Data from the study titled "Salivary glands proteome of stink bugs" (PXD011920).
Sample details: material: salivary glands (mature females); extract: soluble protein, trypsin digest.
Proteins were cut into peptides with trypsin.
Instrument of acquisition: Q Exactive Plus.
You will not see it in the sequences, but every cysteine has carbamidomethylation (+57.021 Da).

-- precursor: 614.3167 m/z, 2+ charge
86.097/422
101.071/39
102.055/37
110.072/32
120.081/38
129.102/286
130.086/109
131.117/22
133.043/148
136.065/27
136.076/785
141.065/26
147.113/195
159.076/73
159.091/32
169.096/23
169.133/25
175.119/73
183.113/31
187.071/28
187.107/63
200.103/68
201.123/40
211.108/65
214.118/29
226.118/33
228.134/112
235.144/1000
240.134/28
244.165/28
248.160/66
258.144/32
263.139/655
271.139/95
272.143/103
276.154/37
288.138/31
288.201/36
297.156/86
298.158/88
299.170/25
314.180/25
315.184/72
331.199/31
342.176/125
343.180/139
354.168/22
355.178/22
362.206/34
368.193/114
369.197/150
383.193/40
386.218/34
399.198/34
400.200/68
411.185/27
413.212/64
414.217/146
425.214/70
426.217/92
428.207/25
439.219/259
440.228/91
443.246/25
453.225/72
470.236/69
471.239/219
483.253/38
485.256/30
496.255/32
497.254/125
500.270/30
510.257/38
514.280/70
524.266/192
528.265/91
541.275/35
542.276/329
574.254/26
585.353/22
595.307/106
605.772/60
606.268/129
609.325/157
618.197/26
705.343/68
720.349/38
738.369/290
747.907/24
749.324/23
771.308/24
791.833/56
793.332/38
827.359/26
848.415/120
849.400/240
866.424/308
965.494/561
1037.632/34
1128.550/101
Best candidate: VYVQEGIYEK - 0.99
PTMs: none
Chemical formula: C57H86N12O18
Calculated monoisotopic mass: 1226.6183 Da
Error: +0.4 ppm
Matched intensity: 56%
Cleavages seen: 8 of 9
Neutral mass: 1226.619 Da
Stretches of unproven order: G6-I7
Identified fragments: {"147.113": "y1", "276.154": "y2", "439.219": "y3", "609.325": "y5", "738.369": "y6", "866.424": "y7", "965.494": "y8", "483.253": "y8^2+", "1128.550": "y9", "263.139": "b2", "362.206": "b3", "129.102": "y1-H2O", "130.086": "y1-NH3", "258.144": "y2-H2O", "720.349": "y6-H2O", "848.415": "y7-H2O", "849.400": "y7-NH3", "235.144": "a2", "159.076": "internal-EG-CO", "187.071": "internal-EG", "228.134": "internal-VQ", "86.097": "imm L/I", "101.071": "imm Q", "102.055": "imm E", "136.076": "imm Y"}